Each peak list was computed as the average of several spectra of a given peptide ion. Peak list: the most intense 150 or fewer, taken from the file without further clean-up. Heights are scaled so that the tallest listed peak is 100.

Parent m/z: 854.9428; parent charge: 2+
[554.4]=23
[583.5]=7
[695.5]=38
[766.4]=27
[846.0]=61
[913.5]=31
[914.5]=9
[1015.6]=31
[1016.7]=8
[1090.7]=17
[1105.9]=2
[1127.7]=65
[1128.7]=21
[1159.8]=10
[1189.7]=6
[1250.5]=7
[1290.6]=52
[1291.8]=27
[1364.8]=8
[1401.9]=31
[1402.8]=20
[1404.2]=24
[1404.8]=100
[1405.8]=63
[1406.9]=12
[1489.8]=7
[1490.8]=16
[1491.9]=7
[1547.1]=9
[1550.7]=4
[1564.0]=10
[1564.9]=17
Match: [+304.2054]-NYLTFFC[+57.0215]LGNR
Estimated confidence: very high
PTMs: an iTRAQ 8-plex tag on the N-terminus and carbamidomethylation on C7
Molecular formula: C71[13C]7H117N20[15N]O20S
Cleavages seen: 7 of 10
Peak labels:
| m/z | ion |
|---|---|
| 1127.7 | y9 |
| 846.0 | precursor-H2O++ |
| 1290.6 | y10 |
| 695.5 | b3 |
| 913.5 | y7 |
| 766.4 | y6 |
| 1291.8 | y10 13C |
| 554.4 | a2 |
| 1128.7 | y9 13C |
| 1090.7 | b6 |
| 914.5 | y7 13C |
| 1250.5 | b7 |

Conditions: The sample analysed here came from Arabidopsis thaliana. Ion dissociation was performed by CID. Fragments were measured at unit resolution, so match them within 0.5 m/z.